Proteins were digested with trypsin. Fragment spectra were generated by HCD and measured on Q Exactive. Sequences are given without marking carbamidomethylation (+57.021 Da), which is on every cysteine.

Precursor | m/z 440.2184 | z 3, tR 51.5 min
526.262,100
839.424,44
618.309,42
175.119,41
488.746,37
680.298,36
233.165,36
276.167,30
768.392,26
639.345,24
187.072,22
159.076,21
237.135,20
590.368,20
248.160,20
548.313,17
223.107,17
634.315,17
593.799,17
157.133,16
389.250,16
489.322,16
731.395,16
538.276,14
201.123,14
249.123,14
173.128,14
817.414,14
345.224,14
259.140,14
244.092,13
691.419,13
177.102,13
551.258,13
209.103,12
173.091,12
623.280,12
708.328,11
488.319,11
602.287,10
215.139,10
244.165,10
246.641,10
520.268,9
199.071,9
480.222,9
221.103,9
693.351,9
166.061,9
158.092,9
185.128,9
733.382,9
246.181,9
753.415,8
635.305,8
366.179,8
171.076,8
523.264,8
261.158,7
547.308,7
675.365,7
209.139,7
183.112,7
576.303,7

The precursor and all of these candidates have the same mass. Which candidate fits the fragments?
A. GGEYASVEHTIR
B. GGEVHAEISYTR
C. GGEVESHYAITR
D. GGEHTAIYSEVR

GGEVHAEISYTR, listed as B.

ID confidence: 99%
Fragment assignments: y1-NH3 (158.092); y1 (175.119); b3 (244.092); y2-NH3 (259.140); y2 (276.167); EVH internal (366.179); b5 (480.222); y8²⁺ (488.746); a6 (523.264); y4 (526.262); y9²⁺ (538.276); b6 (551.258); y10-H2O²⁺ (593.799); y5 (639.345); b7 (680.298); y6 (768.392); y7 (839.424)